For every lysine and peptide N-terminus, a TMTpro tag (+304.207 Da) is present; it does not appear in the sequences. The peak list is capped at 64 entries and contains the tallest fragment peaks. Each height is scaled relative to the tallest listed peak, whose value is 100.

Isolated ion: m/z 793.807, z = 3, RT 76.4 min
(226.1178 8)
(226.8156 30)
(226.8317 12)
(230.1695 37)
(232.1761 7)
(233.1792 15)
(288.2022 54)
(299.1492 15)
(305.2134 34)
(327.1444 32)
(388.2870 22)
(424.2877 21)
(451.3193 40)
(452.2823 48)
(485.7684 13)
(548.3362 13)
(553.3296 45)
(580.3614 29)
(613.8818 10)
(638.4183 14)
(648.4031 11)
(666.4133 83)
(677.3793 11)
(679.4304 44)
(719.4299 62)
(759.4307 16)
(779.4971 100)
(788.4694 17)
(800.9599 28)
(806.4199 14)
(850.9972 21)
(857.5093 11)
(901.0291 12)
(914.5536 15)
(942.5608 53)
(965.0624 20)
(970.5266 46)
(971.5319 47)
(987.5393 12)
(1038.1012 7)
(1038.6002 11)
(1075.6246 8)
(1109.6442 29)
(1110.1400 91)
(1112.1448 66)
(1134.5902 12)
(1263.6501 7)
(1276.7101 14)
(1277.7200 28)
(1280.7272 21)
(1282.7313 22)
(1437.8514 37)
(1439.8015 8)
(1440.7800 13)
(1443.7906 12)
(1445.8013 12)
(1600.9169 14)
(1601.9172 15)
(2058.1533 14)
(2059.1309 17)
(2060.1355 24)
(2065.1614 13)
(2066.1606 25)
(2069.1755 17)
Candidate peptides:
1. FTLIYPNKDVEK [99%]
Elemental formula: C93[13C]21H182N18[15N]6O29; Calculated mass: 2378.4031 Da; Observed mass: 2378.399 Da
Explained peaks:
305.2134: whole tag
424.2877: a1+
451.3193: y1+
452.2823: b1+
548.3362: KD internal
553.3296: b2+
580.3614: y2+
613.8818: y5++
638.4183: a3+
648.4031: b3-H2O+
666.4133: b3+
679.4304: y3+
719.4299: y7++
759.4307: PNKD internal
779.4971: b4+
800.9599: y8++
850.9972: b9++
857.5093: y9++
942.5608: b5+
987.5393: PNKDVE internal
1437.8514: y7+
1600.9169: y8+
1601.9172: y8+ 13C

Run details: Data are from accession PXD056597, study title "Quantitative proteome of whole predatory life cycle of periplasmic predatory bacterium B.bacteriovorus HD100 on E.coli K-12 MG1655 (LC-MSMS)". The sample derives from Bdellovibrio bacteriovorus HD100. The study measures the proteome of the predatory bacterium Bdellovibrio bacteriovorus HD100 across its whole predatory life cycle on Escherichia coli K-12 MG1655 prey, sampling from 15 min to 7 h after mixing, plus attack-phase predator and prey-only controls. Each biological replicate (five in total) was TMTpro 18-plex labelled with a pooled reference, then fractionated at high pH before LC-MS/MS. Sample details: strain: HD100 and K-12 MG1655; material: cell pellet; genotype: wild type; medium: Ca/HEPES buffer. The protease here was trypsin. The instrument used was Orbitrap Fusion Lumos.